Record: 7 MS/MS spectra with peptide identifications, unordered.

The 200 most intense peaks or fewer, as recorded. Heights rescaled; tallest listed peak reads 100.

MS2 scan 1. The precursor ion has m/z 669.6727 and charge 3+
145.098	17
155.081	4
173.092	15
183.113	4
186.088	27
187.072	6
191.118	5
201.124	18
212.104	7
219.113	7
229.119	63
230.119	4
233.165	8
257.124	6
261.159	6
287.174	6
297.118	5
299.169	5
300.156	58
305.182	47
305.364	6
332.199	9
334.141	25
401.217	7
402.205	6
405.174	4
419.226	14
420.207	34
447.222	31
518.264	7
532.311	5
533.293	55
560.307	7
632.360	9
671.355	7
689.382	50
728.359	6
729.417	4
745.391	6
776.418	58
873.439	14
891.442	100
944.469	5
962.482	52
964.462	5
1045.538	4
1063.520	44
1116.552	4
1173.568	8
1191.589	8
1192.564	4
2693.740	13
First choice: IDAFIANAGATADSGVIDGTK - 0.99
Modified residues: none
Elemental formula: C86H139N23O32
Precursor mass error: +0.3 ppm
Explained intensity: 92%
Peak labels: 891.442 y9+; 229.119 b2+; 300.156 b3+; 776.418 y8+; 533.293 y5+; 962.482 y10+; 689.382 y7+; 305.182 y3+; 1063.520 y11+; 420.207 y4+; 447.222 b4+; 186.088 AN internal; 334.141 DAF internal; 201.124 a2+; 145.098 AT-CO internal; 173.092 AT internal; 873.439 b9+; 419.226 a4+; 632.360 y6+; 332.199 AFI internal; 233.165 FI-CO internal; 1191.589 y13+; 1173.568 y13-H2O+; 219.113 AF internal; 560.307 b5+; 745.391 b7+; 287.174 y3-H2O+; 187.072 DA internal; 728.359 b7-NH3+; 257.124 ANA internal; 402.205 y4-H2O+; 261.159 FI internal; 944.469 b10+; 532.311 a5+; 191.118 AF-CO internal; 299.169 IAN internal; 155.081 AT-H2O internal; 1045.538 b11+; 230.119 b2+ isotope; 1116.552 b12+

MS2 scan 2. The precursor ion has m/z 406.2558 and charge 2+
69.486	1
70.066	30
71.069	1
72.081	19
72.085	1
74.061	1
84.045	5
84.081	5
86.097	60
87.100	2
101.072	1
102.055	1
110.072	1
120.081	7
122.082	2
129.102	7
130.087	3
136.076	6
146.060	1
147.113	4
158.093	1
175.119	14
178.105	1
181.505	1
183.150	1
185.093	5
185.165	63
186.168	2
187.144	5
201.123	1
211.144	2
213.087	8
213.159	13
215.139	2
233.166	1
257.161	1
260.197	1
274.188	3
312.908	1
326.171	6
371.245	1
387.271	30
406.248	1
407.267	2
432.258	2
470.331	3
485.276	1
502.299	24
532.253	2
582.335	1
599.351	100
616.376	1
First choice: VIPDLVR - 0.95
Modified residues: none
Elemental formula: C37H66N10O10
Precursor mass error: +0.9 ppm
Explained intensity: 85%
Peak labels: 599.351 y5+; 185.165 a2+; 86.097 imm(L/I); 70.066 imm(P); 387.271 y3+; 502.299 y4+; 72.081 imm(V); 175.119 y1+; 213.159 b2+; 213.087 PD internal; 326.171 IPD internal; 185.093 PD-CO internal; 274.188 y2+; 186.168 a2+ isotope; 87.100 imm(L/I) isotope; 211.144 IP internal; 183.150 IP-CO internal; 158.093 y1-NH3+; 257.161 y2-NH3+; 71.069 imm(P) isotope; 485.276 y4-NH3+

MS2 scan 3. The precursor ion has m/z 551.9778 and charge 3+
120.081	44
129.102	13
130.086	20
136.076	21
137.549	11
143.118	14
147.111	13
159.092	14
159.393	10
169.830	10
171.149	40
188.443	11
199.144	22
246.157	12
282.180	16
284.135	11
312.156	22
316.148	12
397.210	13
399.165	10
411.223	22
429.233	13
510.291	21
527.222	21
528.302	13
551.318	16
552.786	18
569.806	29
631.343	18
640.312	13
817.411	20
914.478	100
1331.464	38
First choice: VVIDTVLPWDQIQK - 0.90
Modified residues: none
Elemental formula: C77H124N18O22
Precursor mass error: -1.3 ppm
Explained intensity: 53%
Peak labels: 914.478 y7+; 171.149 a2+; 199.144 b2+; 527.222 PWDQ internal; 510.291 b5-H2O+; 817.411 y6+; 130.086 y1-NH3+; 631.343 y5+; 159.092 imm(W); 129.102 y1-H2O+; 640.312 PWDQI internal; 528.302 b5+; 429.233 VIDT internal; 147.111 y1+; 316.148 DTV internal; 399.165 PWD internal

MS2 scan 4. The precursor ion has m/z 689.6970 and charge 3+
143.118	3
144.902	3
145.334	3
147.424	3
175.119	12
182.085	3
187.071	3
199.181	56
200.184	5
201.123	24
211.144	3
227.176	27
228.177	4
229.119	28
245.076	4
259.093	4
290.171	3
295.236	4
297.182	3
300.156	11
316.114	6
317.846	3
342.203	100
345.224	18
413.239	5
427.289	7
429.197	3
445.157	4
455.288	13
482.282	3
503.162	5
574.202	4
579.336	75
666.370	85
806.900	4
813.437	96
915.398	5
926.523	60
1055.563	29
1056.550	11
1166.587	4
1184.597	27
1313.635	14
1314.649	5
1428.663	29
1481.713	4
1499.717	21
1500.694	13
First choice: ILDLLADEEELFSPHGLR - 0.99
Modified residues: none
Elemental formula: C93H147N23O30
Precursor mass error: +0.4 ppm
Explained intensity: 92%
Peak labels: 342.203 b3+; 813.437 y7+; 666.370 y6+; 579.336 y5+; 926.523 y8+; 199.181 a2+; 1055.563 y9+; 1428.663 y12+; 229.119 LD internal; 1184.597 y10+; 227.176 b2+; 201.123 LD-CO internal; 1499.717 y13+; 345.224 y3+; 1313.635 y11+; 455.288 b4+; 175.119 y1+; 300.156 LAD internal; 427.289 a4+; 316.114 ADE internal; 413.239 DLLA internal; 503.162 DEEE internal; 200.184 a2+ isotope; 1314.649 y11+ isotope; 445.157 ADEE internal; 1166.587 y10-H2O+; 245.076 DE internal; 806.900 y14++; 259.093 EE internal; 1481.713 y13-H2O+; 290.171 y5++; 429.197 LADE internal; 482.282 y4+; 187.071 AD internal

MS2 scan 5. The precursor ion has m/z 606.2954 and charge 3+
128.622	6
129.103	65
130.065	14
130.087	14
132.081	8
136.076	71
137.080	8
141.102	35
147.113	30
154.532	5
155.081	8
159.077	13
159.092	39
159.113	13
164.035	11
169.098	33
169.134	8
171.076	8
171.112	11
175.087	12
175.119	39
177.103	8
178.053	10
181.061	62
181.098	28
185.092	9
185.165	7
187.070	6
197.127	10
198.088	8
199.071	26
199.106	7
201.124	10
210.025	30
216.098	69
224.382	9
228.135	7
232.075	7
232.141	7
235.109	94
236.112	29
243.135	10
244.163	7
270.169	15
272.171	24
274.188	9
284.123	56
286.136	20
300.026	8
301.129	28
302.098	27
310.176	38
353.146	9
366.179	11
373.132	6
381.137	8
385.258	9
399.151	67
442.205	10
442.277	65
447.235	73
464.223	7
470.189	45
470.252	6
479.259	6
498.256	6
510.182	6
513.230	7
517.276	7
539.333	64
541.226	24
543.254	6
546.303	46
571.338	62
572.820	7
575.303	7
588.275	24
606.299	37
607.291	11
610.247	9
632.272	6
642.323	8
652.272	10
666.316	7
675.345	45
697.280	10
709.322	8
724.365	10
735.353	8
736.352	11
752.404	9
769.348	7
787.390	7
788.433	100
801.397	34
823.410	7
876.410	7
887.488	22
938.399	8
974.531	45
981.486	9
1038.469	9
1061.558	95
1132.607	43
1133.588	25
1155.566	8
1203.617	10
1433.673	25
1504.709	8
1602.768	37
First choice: SQPADDAASSVLEVHYK - 0.99
Modified residues: none
Elemental formula: C78H121N21O29
Precursor mass error: +0.3 ppm
Explained intensity: 47%
Peak labels: 788.433 y6+; 1061.558 y9+; 447.235 y3+; 136.076 imm(Y); 216.098 b2+; 399.151 PADD internal; 129.103 y1-H2O+; 284.123 PAD internal; 546.303 y4+; 974.531 y8+; 470.189 PADDA internal; 675.345 y5+; 1132.607 y10+; 310.176 y2+; 606.299 prec+++; 801.397 y15++; 147.113 y1+; 302.098 ADD internal; 199.071 b2-NH3+; 1433.673 y13+; 541.226 PADDAA internal; 887.488 y7+; 130.087 y1-NH3+; 366.179 b4-H2O+; 1203.617 y11+; 1504.709 y14+; 137.080 imm(Y) isotope; 198.088 b2-H2O+; 479.259 y8-NH3++

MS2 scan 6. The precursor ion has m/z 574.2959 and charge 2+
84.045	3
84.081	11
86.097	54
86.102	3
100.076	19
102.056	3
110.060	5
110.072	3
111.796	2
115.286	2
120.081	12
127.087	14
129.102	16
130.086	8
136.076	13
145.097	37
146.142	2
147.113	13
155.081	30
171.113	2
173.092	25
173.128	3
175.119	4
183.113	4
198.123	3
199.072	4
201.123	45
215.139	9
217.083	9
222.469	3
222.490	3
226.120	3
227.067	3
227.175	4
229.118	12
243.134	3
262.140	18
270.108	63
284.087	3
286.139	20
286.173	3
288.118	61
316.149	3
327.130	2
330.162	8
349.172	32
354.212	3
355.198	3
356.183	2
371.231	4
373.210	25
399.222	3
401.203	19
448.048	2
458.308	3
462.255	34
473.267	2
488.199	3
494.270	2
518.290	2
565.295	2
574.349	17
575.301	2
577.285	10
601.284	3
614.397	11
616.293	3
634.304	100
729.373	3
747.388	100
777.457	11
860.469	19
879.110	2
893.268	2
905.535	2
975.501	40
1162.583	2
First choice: ATDILGDLSDK - 0.99
Modified residues: none
Elemental formula: C48H82N12O20
Precursor mass error: +0.4 ppm
Explained intensity: 80%
Peak labels: 747.388 y7+; 634.304 y6+; 270.108 b3-H2O+; 288.118 b3+; 86.097 imm(L/I); 201.123 LS internal; 975.501 y9+; 145.097 a2+; 462.255 y4+; 349.172 y3+; 155.081 b2-H2O+; 173.092 b2+; 373.210 a4+; 286.139 LGD internal; 860.469 y8+; 401.203 b4+; 262.140 y2+; 129.102 y1-H2O+; 147.113 y1+; 229.118 DI internal; 84.081 imm(K-NH3); 577.285 y5+; 217.083 TD internal; 130.086 y1-NH3+; 199.072 TD-H2O internal; 183.113 LS-H2O internal; 227.175 IL internal; 173.128 LS-CO internal; 729.373 y7-H2O+; 616.293 y6-H2O+; 399.222 DILG internal; 316.149 DLS internal; 565.295 prec-H2O++; 171.113 LG internal

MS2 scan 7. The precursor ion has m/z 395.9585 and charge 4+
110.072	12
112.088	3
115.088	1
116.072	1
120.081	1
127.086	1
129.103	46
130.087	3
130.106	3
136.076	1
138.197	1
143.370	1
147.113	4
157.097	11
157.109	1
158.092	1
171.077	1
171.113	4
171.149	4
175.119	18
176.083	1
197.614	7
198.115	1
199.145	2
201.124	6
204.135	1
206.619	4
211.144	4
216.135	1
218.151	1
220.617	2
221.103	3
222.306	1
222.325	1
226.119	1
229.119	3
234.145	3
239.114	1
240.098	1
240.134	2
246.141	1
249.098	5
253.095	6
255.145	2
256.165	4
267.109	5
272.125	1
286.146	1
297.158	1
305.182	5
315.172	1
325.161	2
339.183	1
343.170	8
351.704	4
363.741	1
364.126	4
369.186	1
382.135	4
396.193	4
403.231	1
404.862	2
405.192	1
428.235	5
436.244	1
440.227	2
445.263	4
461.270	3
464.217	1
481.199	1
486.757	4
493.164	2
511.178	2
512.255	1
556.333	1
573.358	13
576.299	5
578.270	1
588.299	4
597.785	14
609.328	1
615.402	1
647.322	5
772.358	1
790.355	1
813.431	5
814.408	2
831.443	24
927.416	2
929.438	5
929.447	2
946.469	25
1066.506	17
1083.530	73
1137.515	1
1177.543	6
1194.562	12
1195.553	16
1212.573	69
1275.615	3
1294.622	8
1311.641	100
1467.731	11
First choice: IGVVEHDEEKGGRR - 0.99
Modified residues: none
Elemental formula: C65H109N23O23
Precursor mass error: -1.1 ppm
Explained intensity: 81%
Peak labels: 1311.641 y11+; 1083.530 y9+; 1212.573 y10+; 129.103 GV-CO internal; 946.469 y8+; 831.443 y7+; 175.119 y1+; 1066.506 y9-NH3+; 1195.553 y10-NH3+; 597.785 y10-H2O++; 573.358 y5+; 110.072 imm(H); 1194.562 y10-H2O+; 1467.731 y13+; 157.097 GV internal; 1294.622 y11-NH3+; 201.124 VE-CO internal; 253.095 HD internal; 647.322 y11-H2O++; 267.109 EH internal; 428.235 y4-NH3+; 813.431 y7-H2O+; 249.098 EH-H2O internal; 256.165 GVV internal; 445.263 y4+; 171.149 VV-CO internal; 351.704 y6++; 364.126 EHD-H2O internal; 382.135 EHD internal; 171.113 b2+; 130.106 GV-CO internal isotope; 130.087 y3+++; 229.119 VE internal; 112.088 imm(R-NH3); 929.447 y8-NH3+; 404.862 y10+++; 511.178 EHDE internal; 199.145 VV internal; 556.333 y5-NH3+; 157.109 y1-H2O+; 239.114 EH-CO internal; 158.092 y1-NH3+

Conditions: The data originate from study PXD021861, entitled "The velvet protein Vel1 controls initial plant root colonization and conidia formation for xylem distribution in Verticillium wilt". The sample originates from Verticillium dahliae JR2. The protease used was trypsin. Acquisition instrument: Q Exactive HF. Peaks come from MaxQuant's processed lists, in which most multiply charged fragments are given as 1+.